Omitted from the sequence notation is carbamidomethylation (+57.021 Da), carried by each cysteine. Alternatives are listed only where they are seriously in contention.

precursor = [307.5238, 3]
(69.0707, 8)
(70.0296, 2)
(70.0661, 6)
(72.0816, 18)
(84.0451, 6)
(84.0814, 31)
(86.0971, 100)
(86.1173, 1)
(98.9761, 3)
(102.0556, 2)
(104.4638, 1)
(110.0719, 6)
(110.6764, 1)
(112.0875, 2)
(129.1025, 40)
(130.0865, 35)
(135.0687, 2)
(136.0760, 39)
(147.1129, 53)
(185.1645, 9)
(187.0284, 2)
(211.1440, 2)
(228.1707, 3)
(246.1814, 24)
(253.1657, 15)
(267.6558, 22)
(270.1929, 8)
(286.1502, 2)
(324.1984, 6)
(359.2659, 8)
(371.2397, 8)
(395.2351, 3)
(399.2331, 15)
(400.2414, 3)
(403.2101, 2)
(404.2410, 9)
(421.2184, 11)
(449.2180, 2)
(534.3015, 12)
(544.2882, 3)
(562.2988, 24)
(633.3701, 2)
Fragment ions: 147.1129 -> y(1)+; 246.1814 -> y(2)+; 359.2659 -> y(3)+; 404.2410 -> y(6)++; 270.1929 -> b(2)+; 399.2331 -> b(3)+; 562.2988 -> b(4)+; 129.1025 -> y(1)-H2O+; 130.0865 -> y(1)-NH3+; 228.1707 -> y(2)-H2O+; 395.2351 -> y(6)-H2O++; 253.1657 -> b(2)-NH3+; 544.2882 -> b(4)-H2O+; 371.2397 -> a(3)+; 534.3015 -> a(4)+; 286.1502 -> RE internal; 449.2180 -> REY internal; 72.0816 -> Imm-V; 84.0451 -> Imm-E-H2O; 84.0814 -> Imm-K-NH3; 86.0971 -> Imm-L/I; 102.0556 -> Imm-E; 112.0875 -> Imm-R-NH3; 136.0760 -> Imm-Y
Matches:
1. IREYLVK, 99%
Formula: C43H73N11O11
Monoisotopic mass: 919.5491 Da
Precursor mass error: +0.5 ppm
Share of listed intensity explained: 84%
Cleavages seen: 6 of 6
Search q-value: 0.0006
Measured neutral mass: 919.550 Da
Residues the ladder does not order: none

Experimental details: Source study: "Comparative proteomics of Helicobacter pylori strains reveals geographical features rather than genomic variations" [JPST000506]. Conditions of this sample: organism: Helicobacter pylori. Peptides were generated by digestion with trypsin.